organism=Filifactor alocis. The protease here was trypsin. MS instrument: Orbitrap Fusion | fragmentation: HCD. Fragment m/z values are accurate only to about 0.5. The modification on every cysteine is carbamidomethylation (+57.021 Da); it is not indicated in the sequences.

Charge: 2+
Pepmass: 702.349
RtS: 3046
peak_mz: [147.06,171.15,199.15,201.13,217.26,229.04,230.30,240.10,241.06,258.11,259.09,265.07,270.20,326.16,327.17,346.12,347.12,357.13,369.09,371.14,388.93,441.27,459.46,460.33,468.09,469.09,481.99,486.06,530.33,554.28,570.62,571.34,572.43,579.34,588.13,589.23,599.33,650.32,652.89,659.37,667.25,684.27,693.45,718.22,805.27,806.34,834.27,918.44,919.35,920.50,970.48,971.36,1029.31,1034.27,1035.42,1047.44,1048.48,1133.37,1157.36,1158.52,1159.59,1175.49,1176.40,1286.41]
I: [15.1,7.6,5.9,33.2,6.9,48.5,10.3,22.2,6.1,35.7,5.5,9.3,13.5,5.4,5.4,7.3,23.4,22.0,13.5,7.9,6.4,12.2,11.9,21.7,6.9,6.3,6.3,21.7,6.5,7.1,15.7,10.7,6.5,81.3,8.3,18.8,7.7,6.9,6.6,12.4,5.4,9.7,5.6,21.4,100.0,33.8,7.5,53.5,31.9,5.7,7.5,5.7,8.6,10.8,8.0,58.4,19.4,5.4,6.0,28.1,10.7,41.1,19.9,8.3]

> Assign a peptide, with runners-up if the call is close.
VEQEISEELAEK
Match confidence: confident
Lower-ranked matches: none

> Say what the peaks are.
y1 = 147.06 | a2 = 201.13 | b2 = 229.04 | y2-H2O = 258.11 | y3 = 347.12 | b3 = 357.13 | y4 = 460.33 | b4-H2O = 468.09 | b4 = 486.06 | a5 or y5-H2O = 571.34 | y10-H2O++ = 579.34 | y10++ = 588.13 | y5 = 589.23 | b5 = 599.33 | y11++ = 652.89 | parent-H2O++ = 693.45 | y6 = 718.22 | y7 = 805.27 | y7 13C = 806.34 | y8 = 918.44 | y8 13C = 919.35 | y9 = 1047.44 | y9 13C = 1048.48 | y10-NH3 = 1158.52 | y10-NH3 13C = 1159.59 | y10 = 1175.49 | y10 13C = 1176.40

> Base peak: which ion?
m/z 805.27 = y7; the last 7 residues (SEELAEK), charge 1+.

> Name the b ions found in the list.
b2, b3, b4 and b5.

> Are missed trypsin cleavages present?
The peptide contains none.